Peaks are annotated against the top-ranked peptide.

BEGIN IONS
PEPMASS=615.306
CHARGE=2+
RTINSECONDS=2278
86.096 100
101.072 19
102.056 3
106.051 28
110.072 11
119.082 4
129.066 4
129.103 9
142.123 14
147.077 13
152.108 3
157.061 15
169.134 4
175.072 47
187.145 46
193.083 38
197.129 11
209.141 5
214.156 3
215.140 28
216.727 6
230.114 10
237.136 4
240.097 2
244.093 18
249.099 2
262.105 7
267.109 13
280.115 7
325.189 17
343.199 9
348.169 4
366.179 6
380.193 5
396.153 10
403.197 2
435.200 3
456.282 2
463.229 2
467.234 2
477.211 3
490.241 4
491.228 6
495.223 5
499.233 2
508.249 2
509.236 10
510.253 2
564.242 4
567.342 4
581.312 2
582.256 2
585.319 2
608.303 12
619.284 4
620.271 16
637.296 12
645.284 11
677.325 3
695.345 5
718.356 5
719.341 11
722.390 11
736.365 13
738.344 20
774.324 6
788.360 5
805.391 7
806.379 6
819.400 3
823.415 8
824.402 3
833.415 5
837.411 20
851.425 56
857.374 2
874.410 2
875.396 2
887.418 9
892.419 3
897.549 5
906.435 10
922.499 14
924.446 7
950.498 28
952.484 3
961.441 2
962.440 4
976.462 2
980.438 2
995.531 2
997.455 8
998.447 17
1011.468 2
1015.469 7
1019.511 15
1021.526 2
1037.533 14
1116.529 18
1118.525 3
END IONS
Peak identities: 86.096 is imm. L/I, 101.072 is imm. Q, 102.056 is imm. E, 106.051 is y(1), 110.072 is imm. H, 175.072 is y(2)-H2O, 187.145 is a(2), 193.083 is y(2), 197.129 is b(2)-H2O, 215.140 is b(2), 230.114 is internal TQ, 249.099 is internal EH-H2O, 262.105 is y(3)-H2O, 267.109 is internal EH, 280.115 is y(3), 325.189 is b(3)-H2O, 343.199 is b(3), 348.169 is internal HEV-H2O, 366.179 is internal HEV, 380.193 is internal IEH, 396.153 is internal EHE, 435.200 is y(8)-H2O++, 456.282 is b(4), 467.234 is b(8)-NH3++, 495.223 is internal EHEV, 499.233 is y(9)-H2O++, 509.236 is internal IEHE, 510.253 is b(9)-H2O++, 585.319 is b(5), 645.284 is y(6), 722.390 is b(6), 774.324 is y(7), 833.415 is b(7)-H2O, 851.425 is b(7), 887.418 is y(8), 922.499 is a(8), 950.498 is b(8), 997.455 is y(9)-H2O, 998.447 is y(9)-NH3, 1015.469 is y(9), 1019.511 is b(9)-H2O, 1037.533 is b(9), 1116.529 is y(10)
Peptide: ITQIEHEVSSS
ID confidence: 99%
Molecular formula: C51H84N14O21; Explained intensity: 66%; Protein's organism: Homo sapiens; Observed mass: 1228.597 Da

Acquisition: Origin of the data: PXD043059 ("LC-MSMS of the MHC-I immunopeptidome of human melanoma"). The sample derives from Homo sapiens. Recorded for this sample: extract: MHC class I immunoprecipitated peptides. Enzyme: none (no digestion step). Mass spectrometer: orbitrap.